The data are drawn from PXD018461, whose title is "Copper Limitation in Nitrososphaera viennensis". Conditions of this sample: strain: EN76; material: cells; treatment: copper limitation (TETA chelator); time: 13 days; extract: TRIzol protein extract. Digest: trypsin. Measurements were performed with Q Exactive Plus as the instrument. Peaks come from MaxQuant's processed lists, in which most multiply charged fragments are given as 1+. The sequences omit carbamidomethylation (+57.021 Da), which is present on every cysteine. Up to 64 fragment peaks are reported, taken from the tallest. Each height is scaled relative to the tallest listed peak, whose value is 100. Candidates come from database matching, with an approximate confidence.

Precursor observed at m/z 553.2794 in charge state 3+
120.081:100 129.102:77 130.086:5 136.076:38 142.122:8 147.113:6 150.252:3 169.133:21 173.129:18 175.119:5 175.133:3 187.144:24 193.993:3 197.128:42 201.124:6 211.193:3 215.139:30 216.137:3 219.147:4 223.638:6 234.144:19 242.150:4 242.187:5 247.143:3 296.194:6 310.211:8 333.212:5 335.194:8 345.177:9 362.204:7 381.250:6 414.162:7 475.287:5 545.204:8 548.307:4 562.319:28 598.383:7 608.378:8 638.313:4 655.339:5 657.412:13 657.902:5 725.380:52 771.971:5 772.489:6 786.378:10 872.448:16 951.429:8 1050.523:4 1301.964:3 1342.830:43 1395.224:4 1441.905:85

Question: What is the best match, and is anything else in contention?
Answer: LKPSDNMFYSLQSK
Probability: 99%

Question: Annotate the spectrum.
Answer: 120.081 Imm-F, 129.102 y1-H2O+, 130.086 y1-NH3+, 136.076 Imm-Y, 147.113 y1+, 216.137 y2-H2O+, 234.144 y2+, 242.187 b2+, 345.177 y3-NH3+, 362.204 y3+, 414.162 internal PSDN, 475.287 y4+, 545.204 internal PSDNM, 562.319 y5+, 638.313 b6-NH3+, 655.339 b6+, 725.380 y6+, 786.378 b7+, 872.448 y7+

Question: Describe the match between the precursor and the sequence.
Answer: That is an error of -1.1 ppm, since the calculated m/z is 553.2800.